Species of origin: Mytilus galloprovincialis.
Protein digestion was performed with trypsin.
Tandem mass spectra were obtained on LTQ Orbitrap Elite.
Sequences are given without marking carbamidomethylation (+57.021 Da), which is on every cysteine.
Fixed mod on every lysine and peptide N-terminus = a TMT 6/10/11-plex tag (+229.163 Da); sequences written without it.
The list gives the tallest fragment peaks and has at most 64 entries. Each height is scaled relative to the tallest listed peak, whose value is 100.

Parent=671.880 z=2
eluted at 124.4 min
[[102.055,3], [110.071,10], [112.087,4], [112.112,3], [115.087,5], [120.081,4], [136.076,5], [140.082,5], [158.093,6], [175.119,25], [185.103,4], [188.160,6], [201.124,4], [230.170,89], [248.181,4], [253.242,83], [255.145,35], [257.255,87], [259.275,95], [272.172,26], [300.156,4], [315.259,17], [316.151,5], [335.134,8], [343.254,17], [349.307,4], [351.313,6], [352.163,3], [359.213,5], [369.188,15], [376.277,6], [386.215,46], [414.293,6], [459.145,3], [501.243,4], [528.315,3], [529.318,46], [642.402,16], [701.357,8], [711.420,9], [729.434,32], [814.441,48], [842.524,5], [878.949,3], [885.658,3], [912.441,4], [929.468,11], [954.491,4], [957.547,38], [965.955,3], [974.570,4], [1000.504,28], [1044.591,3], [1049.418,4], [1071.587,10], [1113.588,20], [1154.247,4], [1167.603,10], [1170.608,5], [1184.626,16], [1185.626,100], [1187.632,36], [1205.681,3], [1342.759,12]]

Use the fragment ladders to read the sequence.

Precursor at m/z 671.880 and 2+, hence neutral mass 1341.745 Da.

The y-ion series, read from the C-terminus, with a start of 19.018 (water plus a proton):
y1 175.119: +156.101 = R
y2 272.172: +97.053 = P
y3 386.215: +114.043 = N
y4 501.243: +115.028 = D
y6 701.357: +200.114 = maybe L/I + S, or T + V; order not shown
y7 814.441: +113.084 = L/I
y8 929.468: +115.027 = D
y9 1000.504: +71.036 = A
What is left from the last y ion to MH+: 342.25 = L/I with the terminal +229.16

In the b series, reading runs from the N-terminus and begins at a proton (1.007):
b1 343.254: +342.247 = L/I with the terminal +229.16
b2 414.293: +71.039 = A
b3 529.318: +115.025 = D
b4 642.402: +113.084 = L/I
b5 729.434: +87.032 = S
b6 842.524: +113.090 = L/I
b7 957.547: +115.023 = D
b8 1071.587: +114.040 = N
From the end of the b ladder to the whole peptide (MH+, less water): 253.16 = maybe P + R; order not shown

Match: LADLSLDNPR, calculated mass 1341.746 Da. The masses do not tell L from I, so that choice is not read from the ladders.

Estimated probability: 99%
Assignments: 112.087 R-NH3 immonium, 158.093 y1-NH3, 175.119 y1, 230.170 cleaved tag, 255.145 y2-NH3, 272.172 y2, 300.156 ADL internal, 315.259 a1, 316.151 DLS internal, 343.254 b1, 369.188 y3-NH3, 386.215 y3, 414.293 b2, 501.243 y4, 529.318 b3, 642.402 b4, 701.357 y6, 711.420 b5-H2O, 729.434 b5, 814.441 y7, 842.524 b6, 912.441 y8-NH3, 929.468 y8, 957.547 b7, 1000.504 y9, 1071.587 b8, 1342.759 precursor